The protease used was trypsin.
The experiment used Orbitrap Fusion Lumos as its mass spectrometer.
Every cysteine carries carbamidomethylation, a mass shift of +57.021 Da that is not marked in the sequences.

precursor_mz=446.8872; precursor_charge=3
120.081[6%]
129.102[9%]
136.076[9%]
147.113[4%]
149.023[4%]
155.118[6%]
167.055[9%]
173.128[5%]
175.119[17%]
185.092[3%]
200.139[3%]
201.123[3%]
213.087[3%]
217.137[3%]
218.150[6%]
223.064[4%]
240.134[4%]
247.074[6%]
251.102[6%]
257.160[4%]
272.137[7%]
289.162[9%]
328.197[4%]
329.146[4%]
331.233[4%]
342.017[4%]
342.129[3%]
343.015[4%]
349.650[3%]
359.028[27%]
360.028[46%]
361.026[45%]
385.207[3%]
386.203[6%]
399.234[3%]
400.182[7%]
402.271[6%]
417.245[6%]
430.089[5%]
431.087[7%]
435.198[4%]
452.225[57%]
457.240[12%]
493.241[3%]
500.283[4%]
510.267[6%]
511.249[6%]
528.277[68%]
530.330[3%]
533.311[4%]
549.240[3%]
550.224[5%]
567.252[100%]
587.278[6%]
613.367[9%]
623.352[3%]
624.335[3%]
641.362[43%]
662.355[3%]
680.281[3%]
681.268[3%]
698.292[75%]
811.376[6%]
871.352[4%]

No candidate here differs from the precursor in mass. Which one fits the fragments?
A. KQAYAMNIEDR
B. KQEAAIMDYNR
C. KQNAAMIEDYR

B = KQEAAIMDYNR. Looking at matched b and y ions, we get 3 for A, 12 for B and 2 for C.

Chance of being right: 99%
Fragment assignments: 175.119 (y1), 289.162 (y2), 452.225 (y3), 567.252 (y4), 698.292 (y5), 349.650 (y5++), 811.376 (y6), 257.160 (b2), 386.203 (b3), 457.240 (b4), 528.277 (b5), 641.362 (b6), 272.137 (y2-NH3), 435.198 (y3-NH3), 549.240 (y4-H2O), 550.224 (y4-NH3), 680.281 (y5-H2O), 681.268 (y5-NH3), 240.134 (b2-NH3), 120.081 (b2-H2O++), 185.092 (b3-NH3++), 510.267 (b5-H2O), 511.249 (b5-NH3), 623.352 (b6-H2O), 624.335 (b6-NH3), 500.283 (a5), 613.367 (a6), 247.074 (internal MD), 329.146 (internal QEA), 385.207 (internal EAAI), 400.182 (internal QEAA), 136.076 (imm Y)